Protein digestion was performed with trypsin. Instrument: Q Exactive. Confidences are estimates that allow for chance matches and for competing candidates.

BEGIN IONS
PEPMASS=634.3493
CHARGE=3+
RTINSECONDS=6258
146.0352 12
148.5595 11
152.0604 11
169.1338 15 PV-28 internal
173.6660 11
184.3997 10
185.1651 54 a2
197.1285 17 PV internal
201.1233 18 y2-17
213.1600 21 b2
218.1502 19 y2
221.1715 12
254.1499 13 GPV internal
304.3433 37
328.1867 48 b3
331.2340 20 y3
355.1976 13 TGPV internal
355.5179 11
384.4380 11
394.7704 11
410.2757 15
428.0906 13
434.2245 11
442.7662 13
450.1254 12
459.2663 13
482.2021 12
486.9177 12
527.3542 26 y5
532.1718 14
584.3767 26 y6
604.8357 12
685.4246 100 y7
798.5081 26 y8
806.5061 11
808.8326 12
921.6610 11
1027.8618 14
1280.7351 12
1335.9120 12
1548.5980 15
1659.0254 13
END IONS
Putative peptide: VLDLSEMSDLLTGPVIAK
ID confidence: 90%
Other contenders: none found
Modified residues: none
Formula: C84H145N19O28S
Calculated mass: 1900.0227 Da
Precursor mass error: +1.8 ppm
Share of listed intensity explained: 53%
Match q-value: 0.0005
Cleavage: one end was not made by the enzyme
Order taken from the database: V1-L2, L4-L10, P14-V15, A17-K18